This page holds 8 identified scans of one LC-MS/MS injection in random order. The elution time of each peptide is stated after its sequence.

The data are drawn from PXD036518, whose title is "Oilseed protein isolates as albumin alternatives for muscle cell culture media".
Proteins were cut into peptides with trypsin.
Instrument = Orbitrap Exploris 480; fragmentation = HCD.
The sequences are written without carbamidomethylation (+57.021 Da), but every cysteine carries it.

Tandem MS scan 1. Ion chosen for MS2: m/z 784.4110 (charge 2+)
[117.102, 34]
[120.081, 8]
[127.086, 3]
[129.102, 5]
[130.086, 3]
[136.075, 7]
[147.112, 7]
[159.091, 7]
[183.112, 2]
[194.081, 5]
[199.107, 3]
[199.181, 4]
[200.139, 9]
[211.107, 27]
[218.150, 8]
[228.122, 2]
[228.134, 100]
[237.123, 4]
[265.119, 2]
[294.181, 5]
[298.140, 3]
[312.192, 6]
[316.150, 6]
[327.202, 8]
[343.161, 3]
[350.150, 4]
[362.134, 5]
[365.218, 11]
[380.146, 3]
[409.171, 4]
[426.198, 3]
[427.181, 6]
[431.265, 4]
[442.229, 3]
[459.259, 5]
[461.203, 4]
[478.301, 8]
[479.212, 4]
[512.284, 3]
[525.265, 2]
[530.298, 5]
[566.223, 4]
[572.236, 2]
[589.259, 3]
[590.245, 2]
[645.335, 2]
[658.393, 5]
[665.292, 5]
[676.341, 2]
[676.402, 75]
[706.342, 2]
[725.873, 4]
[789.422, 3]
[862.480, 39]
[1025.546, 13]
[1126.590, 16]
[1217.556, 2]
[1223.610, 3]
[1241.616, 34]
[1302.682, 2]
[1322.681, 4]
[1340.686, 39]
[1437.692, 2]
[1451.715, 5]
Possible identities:
1) VQVDTYWPTLFAK (99%)
Matched peaks: 228.134: b2, 676.402: y6, 862.480: y7, 1340.686: y11, 1241.616: y10, 211.107: b2-NH3, 1126.590: y9, 1025.546: y8, 365.218: y3, 200.139: a2, 218.150: y2, 478.301: y4, 327.202: b3, 120.081: imm(F), 147.112: y1, 136.075: imm(Y), 159.091: imm(W), 312.192: PTL internal, 316.150: VDT internal, 530.298: PTLFA internal, 129.102: y1-H2O, 459.259: PTLF internal, 1451.715: y12-NH3, 658.393: y6-H2O, 294.181: PTL-H2O internal, 362.134: DTY-H2O internal, 1322.681: y11-H2O, 725.873: y12-H2O++, 237.123: TY-CO internal, 350.150: YW internal, 566.223: DTYW internal, 479.212: VDTY internal, 380.146: DTY internal, 298.140: VDT-H2O internal, 199.107: PT internal, 1223.610: y10-H2O, 130.086: y1-NH3, 343.161: QVD internal, 442.229: b4, 525.265: b5-H2O, 706.342: b6, 265.119: TY internal
Elution time: 60.8 minutes

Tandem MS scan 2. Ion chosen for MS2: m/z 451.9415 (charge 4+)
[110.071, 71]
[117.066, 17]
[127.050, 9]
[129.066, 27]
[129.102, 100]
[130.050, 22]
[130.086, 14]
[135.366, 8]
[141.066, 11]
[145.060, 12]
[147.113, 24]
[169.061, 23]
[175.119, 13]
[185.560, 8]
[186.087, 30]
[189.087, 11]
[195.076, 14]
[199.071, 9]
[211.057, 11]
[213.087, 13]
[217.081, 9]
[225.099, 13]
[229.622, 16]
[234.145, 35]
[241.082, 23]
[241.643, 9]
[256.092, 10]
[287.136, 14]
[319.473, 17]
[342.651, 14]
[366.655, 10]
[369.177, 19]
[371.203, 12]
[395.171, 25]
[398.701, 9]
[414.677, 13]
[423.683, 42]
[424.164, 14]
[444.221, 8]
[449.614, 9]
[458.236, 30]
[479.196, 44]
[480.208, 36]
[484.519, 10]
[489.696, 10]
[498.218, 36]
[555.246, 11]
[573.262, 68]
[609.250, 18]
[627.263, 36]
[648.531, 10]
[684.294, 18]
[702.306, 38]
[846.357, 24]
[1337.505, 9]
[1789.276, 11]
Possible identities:
1) EEKEEEGQGSEDSHSK (99%)
Matched peaks: 129.102: y1-H2O, 110.071: imm(H), 573.262: y5, 479.196: y9-NH3++, 423.683: y8++, 702.306: y6, 498.218: b4-H2O, 627.263: b5-H2O, 234.145: y2, 458.236: y4, 186.087: GQ internal, 395.171: y7++, 846.357: y8, 147.113: y1, 241.082: b2-H2O, 369.177: b3-H2O, 684.294: y6-H2O, 117.066: GS-CO internal, 229.622: y4++, 130.086: y1-NH3, 342.651: y6-H2O++, 287.136: y5++, 414.677: y8-H2O++, 225.099: SH internal, 145.060: GS internal, 371.203: y3, 189.087: SE-CO internal, 199.071: SE-H2O internal, 217.081: SE internal, 127.050: GS-H2O internal
Elution time: 15.7 minutes

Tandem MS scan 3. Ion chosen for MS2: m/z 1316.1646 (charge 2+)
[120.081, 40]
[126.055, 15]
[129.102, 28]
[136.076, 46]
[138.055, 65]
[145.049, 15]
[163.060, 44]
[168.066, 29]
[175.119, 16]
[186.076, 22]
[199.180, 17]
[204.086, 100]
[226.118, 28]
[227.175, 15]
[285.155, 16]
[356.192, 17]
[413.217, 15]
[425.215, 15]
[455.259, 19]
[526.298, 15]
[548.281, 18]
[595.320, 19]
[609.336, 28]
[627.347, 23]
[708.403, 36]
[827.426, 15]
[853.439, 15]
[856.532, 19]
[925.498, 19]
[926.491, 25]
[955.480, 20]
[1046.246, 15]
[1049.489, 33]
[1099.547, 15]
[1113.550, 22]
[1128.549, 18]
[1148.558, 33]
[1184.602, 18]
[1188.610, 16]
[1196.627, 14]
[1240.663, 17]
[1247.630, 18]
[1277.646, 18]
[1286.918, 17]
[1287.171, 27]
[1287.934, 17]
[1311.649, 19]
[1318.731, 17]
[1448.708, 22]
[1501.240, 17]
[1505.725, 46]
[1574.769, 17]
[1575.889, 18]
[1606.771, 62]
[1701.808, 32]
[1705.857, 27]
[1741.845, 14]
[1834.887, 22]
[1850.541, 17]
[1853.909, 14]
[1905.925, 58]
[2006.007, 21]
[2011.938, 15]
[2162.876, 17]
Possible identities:
1) AAAAAGLTVAEVTGSNVVSVAEDELMR (99%)
Matched peaks: 1606.771: y15, 1905.925: y18, 1505.725: y14, 708.403: b9-H2O, 1148.558: y10, 1049.489: y9, 609.336: b8-H2O, 1705.857: y16, 926.491: b11, 627.347: b8, 1834.887: y17, 1448.708: y13, 548.281: y4, 1247.630: y11, 356.192: b5, 175.119: y1, 285.155: b4, 413.217: b6, 526.298: b7
Elution time: 66.8 minutes

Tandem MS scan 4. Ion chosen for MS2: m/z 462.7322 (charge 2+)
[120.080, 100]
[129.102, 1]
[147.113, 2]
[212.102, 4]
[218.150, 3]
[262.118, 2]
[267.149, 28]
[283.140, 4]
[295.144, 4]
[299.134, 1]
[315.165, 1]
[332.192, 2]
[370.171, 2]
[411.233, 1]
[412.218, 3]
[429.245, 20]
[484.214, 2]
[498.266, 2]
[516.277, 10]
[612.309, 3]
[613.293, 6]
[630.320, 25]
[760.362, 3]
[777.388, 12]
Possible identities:
1) FFNSPNAK (99%)
Matched peaks: 120.080: imm(F), 267.149: a2, 630.320: y6, 429.245: y4, 777.388: y7, 516.277: y5, 613.293: y6-NH3, 295.144: b2, 283.140: PNA internal, 212.102: PN internal, 218.150: y2, 612.309: y6-H2O, 412.218: y4-NH3, 760.362: y7-NH3, 332.192: y3, 147.113: y1, 262.118: FN internal, 498.266: y5-H2O, 370.171: SPNA internal, 129.102: y1-H2O, 411.233: y4-H2O, 315.165: y3-NH3, 299.134: NSP internal
Elution time: 34.1 minutes

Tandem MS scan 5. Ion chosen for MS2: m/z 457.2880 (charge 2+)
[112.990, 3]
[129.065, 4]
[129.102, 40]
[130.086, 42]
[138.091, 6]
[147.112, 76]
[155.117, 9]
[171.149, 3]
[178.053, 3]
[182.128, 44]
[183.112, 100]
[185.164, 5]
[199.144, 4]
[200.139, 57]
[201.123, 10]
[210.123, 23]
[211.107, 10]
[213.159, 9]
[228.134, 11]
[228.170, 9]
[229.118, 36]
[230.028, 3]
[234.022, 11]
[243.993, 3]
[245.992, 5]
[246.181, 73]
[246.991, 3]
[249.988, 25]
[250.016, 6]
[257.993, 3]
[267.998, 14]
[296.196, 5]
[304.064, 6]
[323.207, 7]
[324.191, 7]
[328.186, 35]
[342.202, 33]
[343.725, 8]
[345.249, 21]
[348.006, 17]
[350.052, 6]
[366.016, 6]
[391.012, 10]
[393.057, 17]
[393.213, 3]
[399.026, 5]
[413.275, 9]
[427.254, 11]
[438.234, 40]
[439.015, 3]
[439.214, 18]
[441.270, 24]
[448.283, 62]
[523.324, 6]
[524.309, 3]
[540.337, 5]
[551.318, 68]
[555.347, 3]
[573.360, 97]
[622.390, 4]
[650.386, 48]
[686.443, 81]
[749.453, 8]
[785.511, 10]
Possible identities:
1) QVIDLVVK (99%)
Matched peaks: 573.360: y5, 686.443: y6, 147.112: y1, 246.181: y2, 551.318: b5-H2O, 448.283: precursor-H2O++, 200.139: a2, 650.386: b6-H2O, 130.086: y1-NH3, 438.234: b4-H2O, 129.102: y1-H2O, 229.118: ID internal, 328.186: VID internal, 342.202: IDL internal, 441.270: VIDL internal, 210.123: b2-H2O, 345.249: y3, 439.214: b4-NH3, 427.254: DLVV internal, 228.134: b2, 211.107: b2-NH3, 201.123: ID-CO internal, 785.511: y7, 213.159: VI internal, 228.170: y2-H2O, 749.453: b7-H2O, 343.725: y6++, 323.207: b3-H2O, 324.191: b3-NH3, 185.164: VI-CO internal, 199.144: VV internal, 171.149: VV-CO internal, 555.347: y5-H2O
Elution time: 46.6 minutes

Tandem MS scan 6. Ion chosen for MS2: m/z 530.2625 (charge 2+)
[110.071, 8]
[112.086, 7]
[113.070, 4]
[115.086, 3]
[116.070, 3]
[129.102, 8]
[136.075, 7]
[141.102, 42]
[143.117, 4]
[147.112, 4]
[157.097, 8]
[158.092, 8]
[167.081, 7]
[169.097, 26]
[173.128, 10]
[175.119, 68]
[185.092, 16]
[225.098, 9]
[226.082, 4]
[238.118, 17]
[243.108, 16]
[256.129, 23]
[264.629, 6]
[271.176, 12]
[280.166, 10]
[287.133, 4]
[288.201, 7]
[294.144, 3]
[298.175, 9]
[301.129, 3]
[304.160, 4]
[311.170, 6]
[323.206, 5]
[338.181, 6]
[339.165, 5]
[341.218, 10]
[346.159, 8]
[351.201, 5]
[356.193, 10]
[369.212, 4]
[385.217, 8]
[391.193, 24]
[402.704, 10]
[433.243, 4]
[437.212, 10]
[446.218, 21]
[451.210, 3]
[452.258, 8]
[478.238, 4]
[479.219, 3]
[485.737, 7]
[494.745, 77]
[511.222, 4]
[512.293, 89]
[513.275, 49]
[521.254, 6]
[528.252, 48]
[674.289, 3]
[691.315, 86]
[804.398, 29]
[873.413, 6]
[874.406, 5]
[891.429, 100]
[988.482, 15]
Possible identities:
1) APSIYHSER (99%)
Matched peaks: 891.429: y7, 691.315: y5, 494.745: y8++, 175.119: y1, 528.252: y4, 141.102: a2, 804.398: y6, 169.097: b2, 391.193: y3, 256.129: b3, 446.218: y7++, 238.118: b3-H2O, 185.092: PS internal, 988.482: y8, 437.212: y7-H2O++, 402.704: y6++, 280.166: PSI-H2O internal, 341.218: a4, 298.175: PSI internal, 225.098: HS internal, 346.159: y5++, 157.097: PS-CO internal, 110.071: imm(H), 158.092: y1-NH3, 167.081: PS-H2O internal, 112.086: imm(R-NH3), 136.075: imm(Y), 485.737: y8-H2O++, 264.629: y4++, 873.413: y7-H2O, 521.254: precursor-H2O++, 874.406: y7-NH3, 351.201: b4-H2O, 304.160: y2, 287.133: y2-NH3, 511.222: y4-NH3, 369.212: b4, 301.129: YH internal, 674.289: y5-NH3
Elution time: 30.6 minutes

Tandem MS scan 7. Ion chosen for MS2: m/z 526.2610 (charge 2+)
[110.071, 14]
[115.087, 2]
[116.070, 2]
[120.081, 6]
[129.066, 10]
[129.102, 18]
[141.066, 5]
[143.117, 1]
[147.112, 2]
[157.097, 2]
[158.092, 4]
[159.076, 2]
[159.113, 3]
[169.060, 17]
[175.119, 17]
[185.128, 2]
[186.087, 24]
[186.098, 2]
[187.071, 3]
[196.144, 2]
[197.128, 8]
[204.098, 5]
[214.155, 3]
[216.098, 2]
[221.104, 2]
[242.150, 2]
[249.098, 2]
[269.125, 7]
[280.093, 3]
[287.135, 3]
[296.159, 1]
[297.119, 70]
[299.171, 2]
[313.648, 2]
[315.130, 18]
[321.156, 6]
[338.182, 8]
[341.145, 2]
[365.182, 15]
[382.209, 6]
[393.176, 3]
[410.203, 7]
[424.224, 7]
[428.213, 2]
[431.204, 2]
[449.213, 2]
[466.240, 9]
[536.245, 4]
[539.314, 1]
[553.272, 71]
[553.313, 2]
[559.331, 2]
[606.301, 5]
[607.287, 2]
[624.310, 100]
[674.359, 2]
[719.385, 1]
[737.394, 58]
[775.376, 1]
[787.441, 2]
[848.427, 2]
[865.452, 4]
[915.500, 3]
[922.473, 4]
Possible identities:
1) EGQLASQYR (99%)
Matched peaks: 624.310: y5, 553.272: y4, 297.119: b3-H2O, 737.394: y6, 186.087: GQ internal, 315.130: b3, 169.060: b2-H2O, 175.119: y1, 466.240: y3, 338.182: y2, 424.224: y7-H2O++, 410.203: b4-H2O, 321.156: y2-NH3, 606.301: y5-H2O, 922.473: y8, 865.452: y7, 158.092: y1-NH3, 536.245: y4-NH3, 287.135: a3, 214.155: QL-CO internal, 187.071: b2, 159.076: a2, 607.287: y5-NH3, 449.213: y3-NH3, 216.098: SQ internal, 848.427: y7-NH3, 299.171: GQL internal, 242.150: QL internal, 185.128: LA internal, 428.213: b4, 719.385: y6-H2O
Elution time: 32.1 minutes

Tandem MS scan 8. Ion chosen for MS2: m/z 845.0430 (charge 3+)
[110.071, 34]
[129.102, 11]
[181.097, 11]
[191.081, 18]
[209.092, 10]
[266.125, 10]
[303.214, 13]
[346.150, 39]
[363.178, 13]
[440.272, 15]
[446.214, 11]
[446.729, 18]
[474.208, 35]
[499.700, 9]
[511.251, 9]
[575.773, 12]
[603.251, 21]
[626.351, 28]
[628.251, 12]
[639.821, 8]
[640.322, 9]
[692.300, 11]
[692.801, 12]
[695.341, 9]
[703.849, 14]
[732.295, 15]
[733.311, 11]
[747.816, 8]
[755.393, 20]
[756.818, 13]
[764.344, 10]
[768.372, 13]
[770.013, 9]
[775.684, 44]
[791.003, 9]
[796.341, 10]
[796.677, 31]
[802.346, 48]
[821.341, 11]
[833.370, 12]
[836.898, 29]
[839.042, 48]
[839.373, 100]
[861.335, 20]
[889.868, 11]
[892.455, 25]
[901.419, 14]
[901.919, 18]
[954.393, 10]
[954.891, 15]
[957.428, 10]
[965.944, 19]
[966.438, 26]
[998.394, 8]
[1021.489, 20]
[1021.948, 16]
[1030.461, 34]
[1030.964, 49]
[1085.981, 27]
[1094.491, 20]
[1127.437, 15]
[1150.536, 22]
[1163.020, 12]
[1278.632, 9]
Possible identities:
1) [Gln->pyro-Glu]-QPHQEEEHEQKEEHEWHRK (99%)
Matched peaks: 839.373: precursor-NH3+++, 1030.964: y15++ 13C, 839.042: precursor-H2O+++, 775.684: y17+++, 346.150: b3, 474.208: b4, 110.071: imm(H), 1030.461: y15++, 836.898: y12++, 626.351: y4, 1085.981: y16-NH3++, 966.438: y14++ 13C, 892.455: y6, 1150.536: y8, 603.251: b5, 755.393: y5, 861.335: b7, 1021.489: y7, 1094.491: y16++, 965.944: y14++, 191.081: b2-H2O, 446.729: y6++, 901.919: y13++ 13C, 1021.948: y15-NH3++, 732.295: b6, 440.272: y3, 1127.437: b9, 954.891: b15++ 13C, 901.419: y13++, 703.849: y10++, 768.372: y11++, 363.178: PHQ internal, 756.818: b12++, 303.214: y2, 628.251: b10++, 692.801: b11++ 13C, 575.773: y8++, 1163.020: y17++, 446.214: a4, 181.097: a2, 821.341: b13++, 692.300: b11++, 129.102: y1-H2O, 889.868: b14++, 954.393: b15++, 957.428: y14-NH3++, 266.125: HQ internal, 209.092: b2, 695.341: y10-NH3++, 1278.632: y9, 511.251: y7++, 640.322: y9++ 13C, 499.700: b8++, 998.394: b8, 639.821: y9++, 747.816: b12-H2O++
Elution time: 30.0 minutes